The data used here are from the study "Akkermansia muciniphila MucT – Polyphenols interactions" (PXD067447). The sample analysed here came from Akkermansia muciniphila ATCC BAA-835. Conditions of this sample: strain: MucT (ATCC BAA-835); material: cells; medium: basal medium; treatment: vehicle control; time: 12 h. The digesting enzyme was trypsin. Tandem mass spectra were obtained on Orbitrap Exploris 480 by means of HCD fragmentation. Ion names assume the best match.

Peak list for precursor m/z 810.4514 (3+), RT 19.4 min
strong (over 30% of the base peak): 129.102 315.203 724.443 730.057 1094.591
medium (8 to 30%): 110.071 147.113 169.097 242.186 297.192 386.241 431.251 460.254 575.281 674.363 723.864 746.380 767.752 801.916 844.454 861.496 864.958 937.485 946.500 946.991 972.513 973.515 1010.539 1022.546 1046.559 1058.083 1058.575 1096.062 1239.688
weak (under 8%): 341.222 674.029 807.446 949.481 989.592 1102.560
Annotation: 147.113 y_1, 315.203 y_3, 386.241 y_4, 724.443 y_8, 861.496 y_9, 431.251 y_9(2+), 989.592 y_10, 1239.688 y_12, 807.446 y_16(2+), 864.958 y_17(2+), 946.500 y_18(2+), 1010.539 y_19(2+), 1094.591 y_21(2+), 730.057 y_21(3+), 767.752 y_22(3+), 242.186 b_2, 1022.546 b_19(2+), 1058.083 b_20(2+), 129.102 y_1-H2O, 297.192 y_3-H2O, 169.097 PA internal, 460.254 PAKY internal, 575.281 PAKYD internal, 110.071 immonium H
Top hit: KLPAKYDGFAVSYKHPAAVAPAK
Match confidence: 99%
Mods: none
Elemental formula: C115H177N29O29
Calculated mass: 2428.3267 Da
Error: +2.3 ppm
Backbone bonds with an ion: 13 of 22
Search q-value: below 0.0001
Protein: Tetratricopeptide repeat protein (Amuc_0543, B2UP11)
Protein positions: 305-327
Organism: Akkermansia muciniphila
Measured neutral mass: 2428.332 Da
Order not fixed by the main ion series: P3-A4, G8-V11, S12-Y13, P16-V19, P21-A22